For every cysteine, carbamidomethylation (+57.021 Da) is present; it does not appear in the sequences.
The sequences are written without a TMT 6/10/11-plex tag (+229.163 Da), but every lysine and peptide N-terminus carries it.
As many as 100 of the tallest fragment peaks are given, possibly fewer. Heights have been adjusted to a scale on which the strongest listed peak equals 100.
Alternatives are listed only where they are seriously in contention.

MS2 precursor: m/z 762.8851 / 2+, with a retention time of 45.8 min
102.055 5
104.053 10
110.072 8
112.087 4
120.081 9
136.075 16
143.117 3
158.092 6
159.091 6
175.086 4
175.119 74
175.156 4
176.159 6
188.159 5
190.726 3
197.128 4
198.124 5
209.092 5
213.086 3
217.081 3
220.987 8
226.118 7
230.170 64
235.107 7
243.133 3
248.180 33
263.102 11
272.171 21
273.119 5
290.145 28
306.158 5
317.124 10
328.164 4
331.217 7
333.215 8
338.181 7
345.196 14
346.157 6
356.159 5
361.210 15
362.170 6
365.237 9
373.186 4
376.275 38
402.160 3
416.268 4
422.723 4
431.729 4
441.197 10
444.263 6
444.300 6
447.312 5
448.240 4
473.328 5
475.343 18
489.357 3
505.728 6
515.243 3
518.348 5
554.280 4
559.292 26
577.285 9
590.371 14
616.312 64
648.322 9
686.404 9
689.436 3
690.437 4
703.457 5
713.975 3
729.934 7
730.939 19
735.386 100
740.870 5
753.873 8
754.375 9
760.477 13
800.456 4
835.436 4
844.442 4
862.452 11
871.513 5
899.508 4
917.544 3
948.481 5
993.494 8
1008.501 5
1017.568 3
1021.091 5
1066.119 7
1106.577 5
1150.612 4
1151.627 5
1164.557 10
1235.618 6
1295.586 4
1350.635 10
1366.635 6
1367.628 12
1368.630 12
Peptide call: MSEALTMLEDR [99%]
Molecular formula: C60[13C]4H110N15[15N]O22S2
Precursor error: +2.0 ppm
Backbone bonds with an ion: 9 of 10
Protein: HTH merR-type domain-containing protein (DQK91_03845, A0A6P1ZL34)
Location: 145-155
Organism: Oceanidesulfovibrio marinus
Precursor neutral mass: 1523.756 Da
Order taken from the database: L5-T6
Explained peaks:
- 175.119: y1
- 290.145: y2
- 948.481: y8
- 1164.557: y10
- 361.210: b1
- 448.240: b2
- 577.285: b3
- 648.322: b4
- 862.452: b6
- 993.494: b7
- 1106.577: b8
- 1235.618: b9
- 1350.635: b10
- 158.092: y1-NH3
- 273.119: y2-NH3
- 402.160: y3-NH3
- 515.243: y4-NH3
- 844.442: b6-H2O
- 333.215: a1
- 753.873: prec-H2O++
- 754.375: prec-NH3++
- 102.055: E immonium
- 104.053: M immonium
- 112.087: R-NH3 immonium
- 230.170: intact tag

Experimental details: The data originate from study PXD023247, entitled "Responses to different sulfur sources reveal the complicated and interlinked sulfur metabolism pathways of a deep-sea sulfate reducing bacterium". Source organism: Oceanidesulfovibrio marinus. Recorded for this sample: run type: fraction series; strain: CS1; material: cells. The peptides result from digestion with trypsin. Instrument: Q Exactive Plus, HCD.